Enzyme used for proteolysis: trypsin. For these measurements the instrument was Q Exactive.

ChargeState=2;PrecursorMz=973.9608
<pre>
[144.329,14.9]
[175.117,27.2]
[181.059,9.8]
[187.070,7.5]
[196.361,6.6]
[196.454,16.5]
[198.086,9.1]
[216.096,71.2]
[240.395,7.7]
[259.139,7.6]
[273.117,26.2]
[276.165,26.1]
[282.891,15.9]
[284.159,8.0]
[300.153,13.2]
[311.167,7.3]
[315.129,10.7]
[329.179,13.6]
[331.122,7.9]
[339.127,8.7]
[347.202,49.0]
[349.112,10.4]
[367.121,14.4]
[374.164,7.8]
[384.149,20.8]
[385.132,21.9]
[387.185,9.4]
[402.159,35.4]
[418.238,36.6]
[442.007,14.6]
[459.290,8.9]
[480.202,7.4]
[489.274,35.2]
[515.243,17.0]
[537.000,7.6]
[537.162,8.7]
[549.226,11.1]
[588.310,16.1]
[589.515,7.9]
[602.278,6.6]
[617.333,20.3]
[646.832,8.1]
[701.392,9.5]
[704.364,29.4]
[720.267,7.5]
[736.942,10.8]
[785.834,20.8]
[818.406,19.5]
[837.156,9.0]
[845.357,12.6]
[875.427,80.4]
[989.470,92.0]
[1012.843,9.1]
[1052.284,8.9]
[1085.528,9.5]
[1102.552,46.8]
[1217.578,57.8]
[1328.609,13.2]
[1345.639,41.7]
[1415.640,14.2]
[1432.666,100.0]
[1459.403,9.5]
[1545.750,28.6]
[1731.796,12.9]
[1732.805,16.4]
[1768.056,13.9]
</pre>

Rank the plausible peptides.
1. SQGELSQDLNGNSQAAATR	very strong

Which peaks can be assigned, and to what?
y_1 = 175.117, internal-GE = 187.070, b_2-H2O = 198.086, b_2 = 216.096, y_2-NH3 = 259.139, b_3 = 273.117, y_2 = 276.165, internal-GEL = 300.153, internal-LSQ-H2O = 311.167, internal-QGE = 315.129, internal-LSQ = 329.179, internal-SQD = 331.122, y_3 = 347.202, a_4 = 374.164, b_4-H2O = 384.149, b_4-NH3 = 385.132, internal-GELS = 387.185, b_4 = 402.159, y_4 = 418.238, y_5 = 489.274, b_5 = 515.243, b_6 = 602.278, y_6 = 617.333, y_7 = 704.364, y_8 = 818.406, b_8 = 845.357, y_9 = 875.427, y_10 = 989.470, y_11-NH3 = 1085.528, y_11 = 1102.552, y_12 = 1217.578, y_13-NH3 = 1328.609, y_13 = 1345.639, y_14-NH3 = 1415.640, y_14 = 1432.666, y_15 = 1545.750